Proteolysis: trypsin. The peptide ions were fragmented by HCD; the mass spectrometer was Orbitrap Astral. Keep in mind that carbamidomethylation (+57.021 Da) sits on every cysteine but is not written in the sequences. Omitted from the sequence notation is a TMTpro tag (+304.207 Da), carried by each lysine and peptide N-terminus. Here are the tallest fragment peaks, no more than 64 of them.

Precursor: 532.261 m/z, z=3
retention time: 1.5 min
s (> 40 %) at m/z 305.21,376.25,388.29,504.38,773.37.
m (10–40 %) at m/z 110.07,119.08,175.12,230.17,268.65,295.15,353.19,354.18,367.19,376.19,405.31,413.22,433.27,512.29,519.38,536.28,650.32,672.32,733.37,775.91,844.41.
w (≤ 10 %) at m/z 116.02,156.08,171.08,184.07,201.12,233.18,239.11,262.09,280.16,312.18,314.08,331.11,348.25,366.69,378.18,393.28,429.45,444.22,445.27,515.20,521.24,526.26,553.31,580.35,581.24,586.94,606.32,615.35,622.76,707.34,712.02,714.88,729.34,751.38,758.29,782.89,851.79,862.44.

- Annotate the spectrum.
  y1+	175.12
y2+	312.18
y3+	413.22
y4+	512.29
y5+	672.32
y6+	773.37
y7+	844.41
b1+	376.25
b2+	536.28
b3+	650.32
b4+	751.38
y2-NH3+	295.15
y6-H2O++	378.18
y9-H2O++	521.24
b4-H2O+	733.37
a1+	348.25
p-H2O+++	526.26
imm. H	110.07
intact tag	305.21

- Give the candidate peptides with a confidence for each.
  ACNTATCVTHR (prob. 99%)

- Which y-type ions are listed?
  y1, y2, y3, y4, y5, y6 and y7.

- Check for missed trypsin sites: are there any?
  There are none.